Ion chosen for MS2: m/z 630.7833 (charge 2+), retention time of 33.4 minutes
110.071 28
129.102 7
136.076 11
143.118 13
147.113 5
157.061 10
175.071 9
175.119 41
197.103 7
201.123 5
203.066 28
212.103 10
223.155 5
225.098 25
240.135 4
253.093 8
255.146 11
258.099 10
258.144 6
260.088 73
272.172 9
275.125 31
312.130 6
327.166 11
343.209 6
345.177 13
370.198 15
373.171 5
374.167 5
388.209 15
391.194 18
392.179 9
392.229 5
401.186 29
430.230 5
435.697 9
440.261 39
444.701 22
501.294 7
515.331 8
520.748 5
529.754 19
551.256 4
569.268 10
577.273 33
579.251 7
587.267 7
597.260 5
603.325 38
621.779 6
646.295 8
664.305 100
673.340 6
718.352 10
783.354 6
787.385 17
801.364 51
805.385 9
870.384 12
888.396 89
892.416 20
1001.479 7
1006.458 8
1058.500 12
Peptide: SN[Deamidated]GLSHSWSER (99%)
Chemical formula: C52H77N17O20 | Precursor mass error: -0.8 ppm | Bonds covered: 9 of 10 | From protein: Disintegrin and metalloproteinase domain-containing protein 22 (ADAM22, Q9P0K1) | Location: 804-814 | Organism: Homo sapiens | Precursor neutral mass: 1259.552 Da | Order not shown by the fragments: S9-E10
Peaks accounted for: 664.305 is y5; 888.396 is y7; 260.088 is b3; 801.364 is y6; 175.119 is y1; 577.273 is y4; 401.186 is y6(2+); 110.071 is immonium H; 203.066 is b2; 225.098 is int SH; 444.701 is y7(2+); 529.754 is y9(2+); 391.194 is y3; 345.177 is a4; 1058.500 is y9; 569.268 is a6; 392.179 is y6-18(2+); 175.071 is a2; 646.295 is y5-18; 587.267 is y10(2+); 197.103 is int SH-28; 579.251 is b6-18; 1001.479 is y8; 312.130 is int SHS; 621.779 is prec-18(2+); 258.144 is int GLS; 783.354 is y6-18; 520.748 is y9-18(2+); 597.260 is b6; 373.171 is b4; 374.167 is y3-17; 201.123 is int LS; 240.135 is int GLS-18

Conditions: The biological source of the sample is Homo sapiens. Conditions of this sample: clinical group: histologically normal; time: adult; material: frontal cortex; extract: basic reversed-phase peptide fractionation; method: basic reversed-phase fractionation, LTQ Orbitrap Elite; fraction: 21. Peptides were produced with trypsin as the protease. Fragmentation by HCD.